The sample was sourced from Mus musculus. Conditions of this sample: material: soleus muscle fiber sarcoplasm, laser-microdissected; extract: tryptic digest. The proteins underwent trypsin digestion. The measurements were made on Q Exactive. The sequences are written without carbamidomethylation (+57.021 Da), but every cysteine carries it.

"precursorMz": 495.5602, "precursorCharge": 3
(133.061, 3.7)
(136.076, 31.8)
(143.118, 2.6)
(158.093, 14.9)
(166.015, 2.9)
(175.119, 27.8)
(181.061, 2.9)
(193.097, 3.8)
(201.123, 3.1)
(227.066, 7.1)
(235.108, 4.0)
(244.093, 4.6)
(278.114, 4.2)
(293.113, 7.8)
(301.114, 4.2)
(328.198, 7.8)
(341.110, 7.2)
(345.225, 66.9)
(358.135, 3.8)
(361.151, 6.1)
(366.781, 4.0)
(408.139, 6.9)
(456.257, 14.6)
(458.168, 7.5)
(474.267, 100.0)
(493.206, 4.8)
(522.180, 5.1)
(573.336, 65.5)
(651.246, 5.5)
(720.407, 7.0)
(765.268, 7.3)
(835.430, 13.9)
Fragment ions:
* 175.119 = y1 +R
* 345.225 = y3 +GL
* 474.267 = y4 +E
* 573.336 = y5 +V
* 720.407 = y6 +F
* 835.430 = y7 +D
* 244.093 = b2 +DQ
* 301.114 = b3 +G
* 358.135 = b4 +G
* 765.268 = b7 +YED
* 158.093 = y1-NH3
* 328.198 = y3-NH3
* 456.257 = y4-H2O
* 227.066 = b2-NH3
* 341.110 = b4-NH3
* 278.114 = GGY internal
* 293.113 = YE internal
* 408.139 = YED internal
* 136.076 = imm(Y)
First choice: DQGGYEDFVEGLR, 99%
PTMs: none
Calculated monoisotopic mass: 1483.6579 Da
Explained intensity: 88%
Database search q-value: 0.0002
Species: Mus musculus
Precursor neutral mass: 1483.659 Da